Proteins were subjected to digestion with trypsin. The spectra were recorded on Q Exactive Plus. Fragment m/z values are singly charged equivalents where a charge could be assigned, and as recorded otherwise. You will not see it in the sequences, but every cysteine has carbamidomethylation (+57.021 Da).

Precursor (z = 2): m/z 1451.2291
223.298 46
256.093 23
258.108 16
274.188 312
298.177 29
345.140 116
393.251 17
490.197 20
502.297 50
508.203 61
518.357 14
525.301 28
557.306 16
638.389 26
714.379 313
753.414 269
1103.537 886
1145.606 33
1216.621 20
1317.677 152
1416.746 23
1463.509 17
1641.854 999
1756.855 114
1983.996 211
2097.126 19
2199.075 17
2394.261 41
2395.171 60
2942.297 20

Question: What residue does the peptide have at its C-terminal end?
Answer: R (arginine).

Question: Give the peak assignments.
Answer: y2 +VR at 274.188, y4 +ID at 502.297, y6 +PD at 714.379, y9 +PYE at 1103.537, y10 +L at 1216.621, y11 +T at 1317.677, y12 +V at 1416.746, y15 +PGA at 1641.854, y16 +D at 1756.855, y18 +NL at 1983.996, y22 at 2394.261, b4 at 345.140, b5 +Y at 508.203, b3-H2O at 256.093, b5-H2O at 490.197, internal PVT at 298.177, internal PVTLN at 525.301, internal PVTLNL at 638.389

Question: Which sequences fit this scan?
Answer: DTGAYPVTLNLDPGAVTLPYEPDIDVR (confidence 0.99)

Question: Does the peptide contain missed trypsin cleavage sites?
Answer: None were missed.

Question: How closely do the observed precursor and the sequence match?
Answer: The mass error is -0.2 ppm, as the calculated m/z is 1451.2295.